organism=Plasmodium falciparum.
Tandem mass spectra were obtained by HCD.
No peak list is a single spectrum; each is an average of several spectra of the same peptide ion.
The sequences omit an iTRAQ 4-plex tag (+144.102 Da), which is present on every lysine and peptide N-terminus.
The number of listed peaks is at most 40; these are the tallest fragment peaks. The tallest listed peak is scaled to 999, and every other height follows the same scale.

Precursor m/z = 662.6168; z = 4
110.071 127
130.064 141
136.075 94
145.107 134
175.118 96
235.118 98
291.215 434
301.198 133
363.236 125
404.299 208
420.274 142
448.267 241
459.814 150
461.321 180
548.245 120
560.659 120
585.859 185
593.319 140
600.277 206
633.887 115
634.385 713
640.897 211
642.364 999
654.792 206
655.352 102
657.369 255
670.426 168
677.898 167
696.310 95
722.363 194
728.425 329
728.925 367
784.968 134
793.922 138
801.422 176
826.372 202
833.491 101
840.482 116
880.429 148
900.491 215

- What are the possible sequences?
  VYWETGAQITSPHDKEILK (very high, 99%)

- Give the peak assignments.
  110.071 -> imm(H), 136.075 -> imm(Y), 145.107 -> tag ion, 291.215 -> y(1), 404.299 -> y(2), 459.814 -> y(5)++, 585.859 -> y(7)++, 593.319 -> b(3), 634.385 -> y(8)++, 677.898 -> y(9)++, 722.363 -> b(4), 728.425 -> y(10)++, 728.925 -> y(10)++ 13C, 784.968 -> y(11)++, 840.482 -> y(12)-NH3++, 880.429 -> b(6)